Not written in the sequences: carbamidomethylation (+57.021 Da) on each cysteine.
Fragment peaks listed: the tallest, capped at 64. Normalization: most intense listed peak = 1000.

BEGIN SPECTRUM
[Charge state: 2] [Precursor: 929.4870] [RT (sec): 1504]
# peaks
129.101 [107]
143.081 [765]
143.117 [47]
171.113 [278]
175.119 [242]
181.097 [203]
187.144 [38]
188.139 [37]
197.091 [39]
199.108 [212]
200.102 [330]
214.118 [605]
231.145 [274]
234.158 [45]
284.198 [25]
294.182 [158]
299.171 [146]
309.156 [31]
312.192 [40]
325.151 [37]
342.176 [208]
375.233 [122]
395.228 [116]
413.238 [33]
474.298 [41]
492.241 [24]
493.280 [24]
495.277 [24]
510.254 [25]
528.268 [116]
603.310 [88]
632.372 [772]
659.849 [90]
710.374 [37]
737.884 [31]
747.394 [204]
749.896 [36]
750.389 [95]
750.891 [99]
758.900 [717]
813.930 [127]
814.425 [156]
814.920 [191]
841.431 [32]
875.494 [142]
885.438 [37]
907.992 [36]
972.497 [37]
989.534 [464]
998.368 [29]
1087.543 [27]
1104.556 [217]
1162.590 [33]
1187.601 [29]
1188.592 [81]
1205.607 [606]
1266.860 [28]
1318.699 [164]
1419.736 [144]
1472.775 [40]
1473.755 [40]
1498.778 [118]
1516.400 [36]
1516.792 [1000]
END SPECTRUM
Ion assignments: 143.081 [b1+], 171.113 [internal PT-CO], 175.119 [y1+], 181.097 [internal PT-H2O], 199.108 [internal PT], 200.102 [internal AQ], 214.118 [b2+], 294.182 [internal PTI-H2O], 312.192 [internal PTI], 325.151 [b3-NH3+], 342.176 [b3+], 375.233 [y3+], 413.238 [internal PTIT], 474.298 [y4+], 528.268 [internal PTITD], 603.310 [y11++], 632.372 [y6+], 659.849 [y12++], 710.374 [y13++], 747.394 [y7+], 749.896 [y14-H2O++], 750.389 [y14-NH3++], 750.891 [y14-NH3++ isotope], 758.900 [y14++], 813.930 [y15-H2O++], 814.425 [y15-H2O++ isotope], 814.920 [y15-H2O++ 2nd isotope], 875.494 [y8+], 989.534 [y9+], 1087.543 [y10-NH3+], 1104.556 [y10+], 1187.601 [y11-H2O+], 1188.592 [y11-NH3+], 1205.607 [y11+], 1318.699 [y12+], 1419.736 [y13+], 1498.778 [y14-H2O+], 1516.792 [y14+]
Peptide: (carb)-VAQPTITDNKDGTVTVR
Assignment confidence: confident
Molecular formula: C77H132N24O29
Error: +0.1 ppm
Share of listed intensity explained: 87%
Protein: Filamin-A (FLNA, P21333)
Location: 1815-1831
Precursor neutral mass: 1856.959 Da

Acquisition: Organism: Homo sapiens. Sample conditions: material: lung tissue; clinical group: lung squamous cell carcinoma tumor; method: label-free LC-MS/MS, Q Exactive, basic reversed-phase fractionation; fraction: bRPLC fraction 09. The proteins were cleaved with trypsin. The technique used to fragment the peptides was HCD.